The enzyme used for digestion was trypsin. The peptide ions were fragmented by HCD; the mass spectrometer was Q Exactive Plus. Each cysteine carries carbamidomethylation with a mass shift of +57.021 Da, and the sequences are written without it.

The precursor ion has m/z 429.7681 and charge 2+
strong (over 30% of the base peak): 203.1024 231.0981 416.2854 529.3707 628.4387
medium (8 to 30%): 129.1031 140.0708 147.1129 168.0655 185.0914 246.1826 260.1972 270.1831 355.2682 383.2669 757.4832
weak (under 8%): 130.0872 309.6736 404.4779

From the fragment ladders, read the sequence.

The neutral mass is 857.522 Da for the 2+ precursor at m/z 429.7681.

y ladder (C-terminus first), start = water + proton (19.018):
y1 147.1129: +128.0951 = K
y2 246.1826: +99.0697 = V
y(n) 529.3707: +283.1881 = residues not identified by this step
y(n) 628.4387: +99.0680 = V
y(n) 757.4832: +129.0445 = E
MH+ minus the last y ion: 101.05 = T

The steps fix TEV<gap 283.1881>VK, where a mass stands for residues that they leave open.

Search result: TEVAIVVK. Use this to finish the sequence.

283.1881: AIV, 283.190 by calculation
The peptide's calculated mass is 857.522 Da.

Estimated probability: 0.99
Assignments: y1 +K (147.1129), y2 +V (246.1826), y5 +AIV (529.3707), y6 +V (628.4387), y7 +E (757.4832), b2 +TE (231.0981), y1-H2O (129.1031), y1-NH3 (130.0872), a2 (203.1024), VAIV internal (383.2669)